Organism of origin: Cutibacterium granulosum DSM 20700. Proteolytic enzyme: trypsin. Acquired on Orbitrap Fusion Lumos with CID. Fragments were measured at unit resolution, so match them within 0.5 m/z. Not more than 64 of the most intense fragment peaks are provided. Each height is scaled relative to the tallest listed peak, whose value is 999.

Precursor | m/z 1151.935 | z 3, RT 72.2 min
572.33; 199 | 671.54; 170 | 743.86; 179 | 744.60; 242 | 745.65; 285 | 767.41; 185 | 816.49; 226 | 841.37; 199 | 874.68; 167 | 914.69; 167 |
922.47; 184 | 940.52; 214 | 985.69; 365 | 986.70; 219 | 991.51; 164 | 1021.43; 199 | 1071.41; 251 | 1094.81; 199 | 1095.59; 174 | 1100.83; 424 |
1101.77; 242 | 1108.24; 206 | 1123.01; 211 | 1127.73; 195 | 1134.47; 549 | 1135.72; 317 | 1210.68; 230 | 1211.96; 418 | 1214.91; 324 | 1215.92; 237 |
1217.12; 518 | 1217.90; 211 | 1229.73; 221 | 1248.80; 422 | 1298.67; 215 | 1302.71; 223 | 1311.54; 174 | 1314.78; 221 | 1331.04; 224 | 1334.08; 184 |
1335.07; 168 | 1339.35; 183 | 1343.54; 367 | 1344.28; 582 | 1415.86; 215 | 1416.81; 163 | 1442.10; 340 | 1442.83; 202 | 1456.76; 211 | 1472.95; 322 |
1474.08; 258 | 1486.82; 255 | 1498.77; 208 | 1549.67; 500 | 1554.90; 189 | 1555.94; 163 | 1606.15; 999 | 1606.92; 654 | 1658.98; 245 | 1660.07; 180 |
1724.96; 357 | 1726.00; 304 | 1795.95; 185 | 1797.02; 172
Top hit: TAAQSLTDAVHDGSTVGIAWGTTLDAVAHHIIPK (99%)
PTMs: none | Formula: C152H241N43O49 | Theoretical neutral mass: 3452.7688 Da | Matched intensity: 48% | Backbone bonds with an ion: 17 of 33 | Residues the ladder does not order: T1-S5, T7-D8, H11-D12, G13-V16, G17-I18, T23-L24, V27-A28, H29-I31, I32-K34
Fragment ions: 744.60 (y6), 914.69 (y8), 985.69 (y9), 1100.83 (y10), 1314.78 (y12), 1415.86 (y13), 1472.95 (y14), 1658.98 (y15), 1123.01 (y22 2+), 1248.80 (y24 2+), 1298.67 (y25 2+), 1334.08 (y26 2+), 1442.10 (y28 2+), 1498.77 (y29 2+), 572.33 (b6), 1210.68 (b12), 1554.90 (b16), 1724.96 (b18), 1795.95 (b19), 1549.67 (b31 2+), 940.52 (b10-H2O), 1606.15 (y31 2+ or b32 2+), 986.70 (y9 M+1), 1101.77 (y10 M+1), 1416.81 (y13 M+1), 1474.08 (y14 M+1), 1555.94 (b16 M+1), 1660.07 (y15 M+1), 1726.00 (b18 M+1), 1797.02 (b19 M+1)